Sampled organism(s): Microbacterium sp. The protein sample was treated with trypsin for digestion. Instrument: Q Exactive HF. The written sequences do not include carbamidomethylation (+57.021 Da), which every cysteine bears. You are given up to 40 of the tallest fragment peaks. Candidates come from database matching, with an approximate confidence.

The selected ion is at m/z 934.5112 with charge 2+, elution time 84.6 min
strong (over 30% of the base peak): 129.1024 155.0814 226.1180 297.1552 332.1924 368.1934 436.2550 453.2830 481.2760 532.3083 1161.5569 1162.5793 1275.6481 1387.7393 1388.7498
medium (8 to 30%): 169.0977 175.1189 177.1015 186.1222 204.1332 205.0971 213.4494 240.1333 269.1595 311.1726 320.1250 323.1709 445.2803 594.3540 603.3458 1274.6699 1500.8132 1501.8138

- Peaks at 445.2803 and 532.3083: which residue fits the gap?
  For a gap of 87.0280, the match is serine (S), with residue mass 87.0320.

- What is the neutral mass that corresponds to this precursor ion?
  The neutral mass is 1867.008 Da, from (m/z − 1.00728) × 2.

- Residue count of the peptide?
  A total of 20 residues.

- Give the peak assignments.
  368.1934 is b5; 1388.7498 is y14 isotope; 481.2760 is b6; 332.1924 is y4; 226.1180 is b3; 297.1552 is b4; 1387.7393 is y14; 532.3083 is y6; 129.1024 is y1-18; 155.0814 is b2; 453.2830 is a6; 1501.8138 is y15 isotope; 603.3458 is y7; 269.1595 is a4; 311.1726 is internal PAAA; 594.3540 is b7; 204.1332 is y2; 169.0977 is internal PA; 445.2803 is y5; 240.1333 is internal PAA; 1500.8132 is y15; 186.1222 is y2-18

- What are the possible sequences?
  GPAAAILLTDDQVASLGAGK
Assignment confidence: 0.99
Other possibilities: -

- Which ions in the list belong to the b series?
  b2, b3, b4, b5, b6 and b7.

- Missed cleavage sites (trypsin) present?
  None were missed.

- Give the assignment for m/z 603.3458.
  The peak at m/z 603.3458 belongs to y7, i.e. the last 7 residues (ASLGAGK), charge 1+.